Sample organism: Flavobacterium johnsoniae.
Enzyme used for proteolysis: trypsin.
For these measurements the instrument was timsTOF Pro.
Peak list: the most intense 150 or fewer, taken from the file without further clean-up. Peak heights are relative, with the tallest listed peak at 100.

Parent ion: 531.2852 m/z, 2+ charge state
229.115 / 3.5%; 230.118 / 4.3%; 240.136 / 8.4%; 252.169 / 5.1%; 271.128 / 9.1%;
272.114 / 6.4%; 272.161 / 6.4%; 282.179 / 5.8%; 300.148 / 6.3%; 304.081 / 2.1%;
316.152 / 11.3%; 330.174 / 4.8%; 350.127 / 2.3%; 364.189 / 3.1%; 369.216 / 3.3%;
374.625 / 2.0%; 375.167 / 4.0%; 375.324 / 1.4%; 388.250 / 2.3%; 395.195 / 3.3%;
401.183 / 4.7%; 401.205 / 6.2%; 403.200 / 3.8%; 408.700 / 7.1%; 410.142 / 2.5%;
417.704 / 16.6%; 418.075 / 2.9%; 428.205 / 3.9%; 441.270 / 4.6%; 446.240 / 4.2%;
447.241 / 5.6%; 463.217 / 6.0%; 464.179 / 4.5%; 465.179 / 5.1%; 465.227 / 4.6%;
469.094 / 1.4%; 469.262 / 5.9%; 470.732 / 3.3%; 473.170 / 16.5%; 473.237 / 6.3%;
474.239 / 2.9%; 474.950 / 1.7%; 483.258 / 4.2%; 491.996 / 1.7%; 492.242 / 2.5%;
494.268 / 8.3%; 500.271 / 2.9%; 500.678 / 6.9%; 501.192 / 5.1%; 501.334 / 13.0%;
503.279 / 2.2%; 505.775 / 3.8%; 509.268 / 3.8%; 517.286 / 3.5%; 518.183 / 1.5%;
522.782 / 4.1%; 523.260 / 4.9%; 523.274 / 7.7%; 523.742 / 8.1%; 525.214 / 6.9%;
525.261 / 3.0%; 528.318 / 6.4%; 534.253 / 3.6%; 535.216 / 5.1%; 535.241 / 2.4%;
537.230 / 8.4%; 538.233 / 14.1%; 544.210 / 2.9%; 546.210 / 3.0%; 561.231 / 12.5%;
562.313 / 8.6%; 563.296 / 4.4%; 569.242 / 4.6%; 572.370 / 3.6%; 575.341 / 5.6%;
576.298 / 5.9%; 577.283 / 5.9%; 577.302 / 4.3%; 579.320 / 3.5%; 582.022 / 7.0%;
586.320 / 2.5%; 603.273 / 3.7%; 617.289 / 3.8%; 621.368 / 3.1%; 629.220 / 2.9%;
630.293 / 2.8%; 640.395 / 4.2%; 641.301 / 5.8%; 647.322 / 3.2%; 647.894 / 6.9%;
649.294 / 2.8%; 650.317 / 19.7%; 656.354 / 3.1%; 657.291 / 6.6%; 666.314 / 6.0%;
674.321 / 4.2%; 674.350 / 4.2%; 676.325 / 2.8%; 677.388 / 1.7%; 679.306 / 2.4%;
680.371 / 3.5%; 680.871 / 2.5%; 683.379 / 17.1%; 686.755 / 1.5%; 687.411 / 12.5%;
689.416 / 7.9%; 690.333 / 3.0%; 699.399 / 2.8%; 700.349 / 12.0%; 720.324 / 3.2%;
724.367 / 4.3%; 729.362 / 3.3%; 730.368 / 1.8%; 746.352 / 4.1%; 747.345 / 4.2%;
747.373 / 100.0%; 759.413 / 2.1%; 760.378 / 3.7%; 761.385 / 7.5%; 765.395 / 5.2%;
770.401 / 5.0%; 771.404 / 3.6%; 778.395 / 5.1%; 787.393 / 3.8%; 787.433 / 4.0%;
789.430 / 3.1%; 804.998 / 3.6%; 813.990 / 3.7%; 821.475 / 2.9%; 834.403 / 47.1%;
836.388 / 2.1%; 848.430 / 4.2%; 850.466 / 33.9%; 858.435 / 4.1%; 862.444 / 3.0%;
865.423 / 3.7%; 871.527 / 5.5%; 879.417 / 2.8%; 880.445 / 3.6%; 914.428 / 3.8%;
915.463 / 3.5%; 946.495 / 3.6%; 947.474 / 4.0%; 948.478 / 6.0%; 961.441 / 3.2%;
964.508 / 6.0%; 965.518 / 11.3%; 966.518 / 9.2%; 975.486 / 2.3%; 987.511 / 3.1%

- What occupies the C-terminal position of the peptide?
  Residue: lysine (K).

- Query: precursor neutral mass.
  M = (m/z − 1.00728) × 2 = 1060.556 Da.

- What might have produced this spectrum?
  PNYDAIIAGK [99%]

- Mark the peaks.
  b3: 375.17
y4: 388.25
b4-NH3: 473.17
y5: 501.33
parent-NH3++: 522.78
b5-NH3: 544.21
b5: 561.23
y6: 572.37
b6-NH3: 657.29
b6: 674.32
y7: 687.41
b7: 787.39
y8: 850.47
b8: 858.44
b9: 915.46
y9-H2O: 946.50
y9-NH3: 947.47
y9: 964.51

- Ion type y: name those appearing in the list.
  y4, y5, y6, y7, y8 and y9.

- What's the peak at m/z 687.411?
  The peak at m/z 687.411 is assigned to y7, which represents the last 7 residues (DAIIAGK), charge 1+.